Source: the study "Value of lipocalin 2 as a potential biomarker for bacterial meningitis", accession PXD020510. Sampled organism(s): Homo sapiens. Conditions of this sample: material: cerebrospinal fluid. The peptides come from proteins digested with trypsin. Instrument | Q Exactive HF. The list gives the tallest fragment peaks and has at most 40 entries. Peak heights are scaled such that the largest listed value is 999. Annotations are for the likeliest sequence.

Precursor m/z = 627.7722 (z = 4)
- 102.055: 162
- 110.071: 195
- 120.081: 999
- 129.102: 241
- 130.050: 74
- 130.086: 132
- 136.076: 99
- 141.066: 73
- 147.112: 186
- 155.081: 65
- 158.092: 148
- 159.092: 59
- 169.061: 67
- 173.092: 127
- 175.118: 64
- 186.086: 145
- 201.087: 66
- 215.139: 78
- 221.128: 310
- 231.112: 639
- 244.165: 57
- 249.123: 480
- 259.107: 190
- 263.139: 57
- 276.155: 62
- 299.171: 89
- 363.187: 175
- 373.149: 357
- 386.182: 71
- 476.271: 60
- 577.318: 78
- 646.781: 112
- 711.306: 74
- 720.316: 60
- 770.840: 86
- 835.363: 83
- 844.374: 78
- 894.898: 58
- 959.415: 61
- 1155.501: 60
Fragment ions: y1+ 147.112 | y2+ 276.155 | y3+ 363.187 | y4+ 476.271 | y5+ 577.318 | y10++ 711.306 | y12++ 835.363 | y14++ 959.415 | y1-H2O+ 129.102 | y1-NH3+ 130.086 | y3-H2O++ 173.092 | b2-H2O+ 259.107 | b3-H2O+ 373.149 | a1+ 102.055 | a2+ 249.123 | internal NA-CO 158.092 | internal NA 186.086 | internal AE 201.087 | internal TL 215.139 | internal TFH 386.182 | immonium H 110.071 | immonium F 120.081
What it could be:
#1 EFNAETFTFHADIC[+305.0682]TLSEK, uncertain
Observed mass: 2507.060 Da